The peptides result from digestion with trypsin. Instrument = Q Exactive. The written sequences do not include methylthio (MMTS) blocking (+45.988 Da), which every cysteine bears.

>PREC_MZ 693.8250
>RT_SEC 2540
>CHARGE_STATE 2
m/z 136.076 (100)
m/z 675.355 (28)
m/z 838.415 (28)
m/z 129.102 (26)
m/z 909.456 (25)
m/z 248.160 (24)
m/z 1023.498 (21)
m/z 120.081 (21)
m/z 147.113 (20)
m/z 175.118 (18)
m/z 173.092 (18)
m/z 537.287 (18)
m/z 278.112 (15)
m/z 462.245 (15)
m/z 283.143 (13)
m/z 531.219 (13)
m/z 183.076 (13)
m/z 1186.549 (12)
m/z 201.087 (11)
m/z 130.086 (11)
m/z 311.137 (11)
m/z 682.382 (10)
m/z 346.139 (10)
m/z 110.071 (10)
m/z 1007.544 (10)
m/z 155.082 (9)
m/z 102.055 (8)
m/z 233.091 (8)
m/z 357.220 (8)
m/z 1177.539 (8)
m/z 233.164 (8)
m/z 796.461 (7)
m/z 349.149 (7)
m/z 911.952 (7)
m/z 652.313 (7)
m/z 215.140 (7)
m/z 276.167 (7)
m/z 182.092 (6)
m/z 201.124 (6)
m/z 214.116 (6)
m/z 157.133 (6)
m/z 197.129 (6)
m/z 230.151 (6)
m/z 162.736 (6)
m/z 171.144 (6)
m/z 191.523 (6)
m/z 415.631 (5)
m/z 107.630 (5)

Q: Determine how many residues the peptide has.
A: Residue count: 11.

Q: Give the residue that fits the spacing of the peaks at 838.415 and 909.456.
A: Delta = 71.041; match: alanine (A) (residue mass 71.037).

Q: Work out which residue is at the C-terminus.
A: Arginine, symbol R.

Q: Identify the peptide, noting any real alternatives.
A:
* EAYNAYNVWTR (prob. 0.99)

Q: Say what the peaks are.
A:
m/z 102.055: a(1)
m/z 136.076: immonium Y
m/z 173.092: a(2)
m/z 175.118: y(1)
m/z 183.076: b(2)-H2O
m/z 201.087: b(2)
m/z 214.116: int(NV)
m/z 276.167: y(2)
m/z 278.112: int(YN)
m/z 346.139: b(3)-H2O
m/z 349.149: int(AYN)
m/z 462.245: y(3)
m/z 531.219: b(5)-H2O
m/z 675.355: y(5)
m/z 838.415: y(6)
m/z 909.456: y(7)
m/z 1023.498: y(8)

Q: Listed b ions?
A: b2.

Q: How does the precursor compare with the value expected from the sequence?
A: Expected m/z 693.8255; deviation -0.7 ppm.

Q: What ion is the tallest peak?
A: The peak at m/z 136.076 comes from immonium Y, that is, the immonium ion of tyrosine.

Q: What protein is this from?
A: Neprilysin-2-like (LOC103516773, A0A3Q0J8X4), residues 554 to 564 (other genes whose proteins hold it: 1).